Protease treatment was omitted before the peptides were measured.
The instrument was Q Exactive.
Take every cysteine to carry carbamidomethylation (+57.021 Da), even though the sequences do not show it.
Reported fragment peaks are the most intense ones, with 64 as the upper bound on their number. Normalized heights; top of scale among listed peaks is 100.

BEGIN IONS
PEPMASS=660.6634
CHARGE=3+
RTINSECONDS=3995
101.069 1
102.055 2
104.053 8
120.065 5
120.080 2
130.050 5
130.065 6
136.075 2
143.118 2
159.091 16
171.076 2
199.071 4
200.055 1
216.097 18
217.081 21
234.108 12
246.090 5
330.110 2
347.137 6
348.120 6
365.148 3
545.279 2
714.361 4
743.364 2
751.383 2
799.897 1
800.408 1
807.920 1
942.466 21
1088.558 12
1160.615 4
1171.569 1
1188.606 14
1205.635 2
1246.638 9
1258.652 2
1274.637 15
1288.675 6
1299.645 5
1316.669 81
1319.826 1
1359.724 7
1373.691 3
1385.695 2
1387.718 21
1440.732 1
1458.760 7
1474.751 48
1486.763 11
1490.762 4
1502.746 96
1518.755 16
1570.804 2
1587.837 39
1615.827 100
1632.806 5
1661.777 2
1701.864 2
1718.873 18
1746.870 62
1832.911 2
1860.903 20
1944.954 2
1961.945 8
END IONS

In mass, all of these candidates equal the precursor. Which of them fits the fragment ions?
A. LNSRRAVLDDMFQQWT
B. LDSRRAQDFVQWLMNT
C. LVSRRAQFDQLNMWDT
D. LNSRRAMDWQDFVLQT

Result: B, LDSRRAQDFVQWLMNT. Matched ions (b and y): 2 for A, 11 for B, 2 for C and 2 for D.

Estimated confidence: very strong, 99%
Assignments: Q immonium at 101.069, y1-H2O+ at 102.055, M immonium at 104.053, y1+ at 120.065, F immonium at 120.080, W immonium at 159.091, y2-H2O+ at 216.097, y2-NH3+ at 217.081, y2+ at 234.108, internal MN at 246.090, y3-H2O+ at 347.137, y3-NH3+ at 348.120, y3+ at 365.148, b9++ at 545.279, b12-NH3++ at 743.364, b13-NH3++ at 799.897, b8+ at 942.466, a10+ at 1160.615, b10+ at 1188.606, a11+ at 1288.675, b11-NH3+ at 1299.645, b11+ at 1316.669, a12+ at 1474.751, b12+ at 1502.746, a13+ at 1587.837, b13+ at 1615.827, a14+ at 1718.873, b14+ at 1746.870, a15+ at 1832.911, b15+ at 1860.903